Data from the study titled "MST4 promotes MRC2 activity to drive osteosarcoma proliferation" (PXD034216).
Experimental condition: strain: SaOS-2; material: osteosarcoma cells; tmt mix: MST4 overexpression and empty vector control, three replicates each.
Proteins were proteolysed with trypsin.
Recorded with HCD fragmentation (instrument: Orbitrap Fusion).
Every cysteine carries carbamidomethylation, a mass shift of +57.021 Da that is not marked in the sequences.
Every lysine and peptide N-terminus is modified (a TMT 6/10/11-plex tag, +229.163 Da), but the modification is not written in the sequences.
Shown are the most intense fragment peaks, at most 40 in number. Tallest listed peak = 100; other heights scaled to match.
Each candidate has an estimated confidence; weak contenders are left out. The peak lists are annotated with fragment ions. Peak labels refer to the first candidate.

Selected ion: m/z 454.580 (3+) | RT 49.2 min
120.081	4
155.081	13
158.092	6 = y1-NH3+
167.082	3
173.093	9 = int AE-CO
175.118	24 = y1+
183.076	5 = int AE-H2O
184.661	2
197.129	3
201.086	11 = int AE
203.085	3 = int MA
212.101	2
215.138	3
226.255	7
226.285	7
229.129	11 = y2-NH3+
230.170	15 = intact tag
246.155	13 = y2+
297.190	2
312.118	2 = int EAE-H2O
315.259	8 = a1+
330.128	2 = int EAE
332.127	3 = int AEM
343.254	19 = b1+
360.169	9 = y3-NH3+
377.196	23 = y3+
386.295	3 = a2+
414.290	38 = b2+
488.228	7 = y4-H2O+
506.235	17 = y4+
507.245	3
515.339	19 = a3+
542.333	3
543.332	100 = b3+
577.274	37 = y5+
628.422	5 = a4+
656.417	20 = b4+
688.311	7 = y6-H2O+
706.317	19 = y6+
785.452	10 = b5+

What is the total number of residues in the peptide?
Residues: 10.

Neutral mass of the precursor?
That works out to 1360.718 Da: (m/z − 1.00728) × 3.

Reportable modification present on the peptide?
None to report.

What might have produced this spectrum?
1. IAEIEAEMAR - 0.99

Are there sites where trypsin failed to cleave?
Zero missed sites.